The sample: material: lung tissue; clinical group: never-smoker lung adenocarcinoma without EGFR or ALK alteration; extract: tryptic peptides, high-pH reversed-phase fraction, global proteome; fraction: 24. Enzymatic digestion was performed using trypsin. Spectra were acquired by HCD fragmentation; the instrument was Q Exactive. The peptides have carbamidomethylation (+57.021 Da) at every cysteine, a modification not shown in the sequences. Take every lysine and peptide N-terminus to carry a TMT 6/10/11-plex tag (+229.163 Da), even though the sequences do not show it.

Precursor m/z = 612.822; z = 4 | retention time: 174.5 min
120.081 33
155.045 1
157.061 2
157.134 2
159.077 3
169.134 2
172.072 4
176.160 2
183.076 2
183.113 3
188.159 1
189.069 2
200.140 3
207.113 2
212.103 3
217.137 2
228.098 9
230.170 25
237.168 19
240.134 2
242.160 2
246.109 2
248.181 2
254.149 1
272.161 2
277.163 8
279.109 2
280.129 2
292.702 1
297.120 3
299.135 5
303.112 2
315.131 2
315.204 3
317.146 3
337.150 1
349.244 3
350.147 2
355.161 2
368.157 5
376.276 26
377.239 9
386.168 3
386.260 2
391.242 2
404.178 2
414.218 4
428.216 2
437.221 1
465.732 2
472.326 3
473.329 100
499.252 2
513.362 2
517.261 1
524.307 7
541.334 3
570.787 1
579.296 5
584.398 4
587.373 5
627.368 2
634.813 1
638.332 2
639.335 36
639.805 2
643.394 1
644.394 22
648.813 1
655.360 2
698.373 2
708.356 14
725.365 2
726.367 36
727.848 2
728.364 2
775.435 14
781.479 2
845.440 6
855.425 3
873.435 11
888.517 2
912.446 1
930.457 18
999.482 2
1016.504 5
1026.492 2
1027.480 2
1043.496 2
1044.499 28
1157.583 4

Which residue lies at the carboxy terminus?
The residue is lysine (K).

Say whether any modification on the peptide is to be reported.
No, none.

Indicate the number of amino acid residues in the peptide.
Residues: 19.

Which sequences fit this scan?
1) FFDSFGNLSSASAIMGNPK: 0.99

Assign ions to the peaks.
- 473.329: y2+
- 639.335: b3+
- 726.367: b4+
- 120.081: imm. F
- 1044.499: b7+
- 376.276: y1+
- 230.170: whole tag
- 644.394: y4+
- 237.168: y2++
- 930.457: b6+
- 708.356: b4-H2O+
- 775.435: y5+
- 873.435: b5+
- 228.098: int(SSA-H2O)
- 377.239: b1+
- 524.307: b2+
- 845.440: a5+
- 1016.504: a7+
- 587.373: y3+
- 172.072: int(GN)
- 1157.583: b8+
- 349.244: a1+
- 855.425: b5-H2O+
- 159.077: int(SA)
- 212.103: int(NP)
- 317.146: int(SASA)
- 888.517: y6+
- 698.373: a4+
- 627.368: y4-NH3+
- 246.109: int(SSA)
- 303.112: int(MGN)
- 272.161: int(SAI)
- 1026.492: b7-H2O+
- 189.069: int(MG)
- 1027.480: b7-NH3+
- 254.149: int(SAI-H2O)
- 912.446: b6-H2O+

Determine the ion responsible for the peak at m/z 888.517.
m/z 888.517 corresponds to y6+, i.e. the last 6 residues (IMGNPK), charge 1+.

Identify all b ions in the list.
b1, b2, b3, b4, b5, b6, b7 and b8.